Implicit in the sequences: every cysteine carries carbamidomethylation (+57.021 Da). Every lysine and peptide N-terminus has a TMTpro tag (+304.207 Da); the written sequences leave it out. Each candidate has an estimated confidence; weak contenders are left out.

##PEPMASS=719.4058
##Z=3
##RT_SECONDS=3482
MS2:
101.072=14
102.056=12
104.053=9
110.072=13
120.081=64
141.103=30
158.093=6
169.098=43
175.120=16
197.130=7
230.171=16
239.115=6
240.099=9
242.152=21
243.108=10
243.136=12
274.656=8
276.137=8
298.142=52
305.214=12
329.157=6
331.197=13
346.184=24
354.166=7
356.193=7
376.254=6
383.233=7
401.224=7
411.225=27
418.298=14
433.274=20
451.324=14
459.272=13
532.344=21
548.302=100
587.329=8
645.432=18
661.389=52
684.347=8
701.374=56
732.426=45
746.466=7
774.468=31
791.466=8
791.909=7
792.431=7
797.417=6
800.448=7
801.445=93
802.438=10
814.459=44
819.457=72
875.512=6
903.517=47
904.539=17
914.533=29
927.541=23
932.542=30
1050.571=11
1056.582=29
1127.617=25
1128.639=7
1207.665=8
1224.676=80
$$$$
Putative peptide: QDLASLPAELINQIGNR
P(correct): 0.99
PTMs: only the fixed ones; Molecular formula: C87[13C]7H159N25[15N]2O30; Explained intensity: 72%; Backbone bonds with an ion: 15 of 16
Interpreted peaks: 175.120 y1; 346.184 y3; 459.272 y4; 587.329 y5; 701.374 y6; 814.459 y7; 927.541 y8; 1056.582 y9; 1127.617 y10; 1224.676 y11; 433.274 b1; 548.302 b2; 661.389 b3; 732.426 b4; 819.457 b5; 932.542 b6; 158.093 y1-17; 329.157 y3-17; 684.347 y6-17; 801.445 b5-18; 802.438 b5-17; 914.533 b6-18; 791.466 a5; 141.103 internal PA-28; 169.098 internal PA; 242.152 internal QI; 243.108 internal NQ; 243.136 internal EL; 298.142 internal PAE; 356.193 internal INQ; 411.225 internal LPAE; 101.072 Q immonium; 102.056 E immonium; 305.214 tag ion

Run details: The sample was taken from Mus musculus. Conditions of this sample: material: medial prefrontal cortex. The enzyme used for digestion was trypsin. Which instrument? Orbitrap Fusion Lumos.